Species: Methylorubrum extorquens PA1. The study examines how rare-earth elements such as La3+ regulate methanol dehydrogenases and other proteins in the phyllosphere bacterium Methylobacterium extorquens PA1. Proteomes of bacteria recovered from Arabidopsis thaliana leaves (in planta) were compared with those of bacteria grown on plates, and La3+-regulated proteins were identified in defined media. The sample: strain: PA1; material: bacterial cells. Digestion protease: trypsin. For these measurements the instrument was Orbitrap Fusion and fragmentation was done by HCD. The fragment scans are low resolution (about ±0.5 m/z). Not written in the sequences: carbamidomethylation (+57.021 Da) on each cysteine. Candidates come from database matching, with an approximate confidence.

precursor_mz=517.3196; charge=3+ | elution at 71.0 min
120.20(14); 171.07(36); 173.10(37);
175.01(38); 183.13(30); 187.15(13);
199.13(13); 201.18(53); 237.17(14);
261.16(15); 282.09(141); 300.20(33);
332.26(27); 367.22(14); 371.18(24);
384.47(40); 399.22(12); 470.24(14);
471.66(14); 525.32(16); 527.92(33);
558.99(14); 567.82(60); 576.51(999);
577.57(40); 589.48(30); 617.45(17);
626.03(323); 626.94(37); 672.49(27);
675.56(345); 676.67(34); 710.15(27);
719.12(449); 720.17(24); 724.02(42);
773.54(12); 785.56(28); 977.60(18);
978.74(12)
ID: LSVVPIRIPSLAER [high]
PTMs: none; Chemical formula: C70H124N20O19; Calculated mass: 1548.9352 Da; Precursor mass error: +1.2 ppm; Protein match: Two component, sigma54 specific, transcriptional regulator, Fis family (Mchl_3050, B7KRF2)
Assigned peaks:
173.10: a2
175.01: y1
183.13: b2-H2O
201.18: b2
282.09: b3-H2O
300.20: b3
527.92: y9++
576.51: y10++
626.03: y11++
672.49: y6
675.56: y12++
710.15: y13-H2O++
719.12: y13++
785.56: y7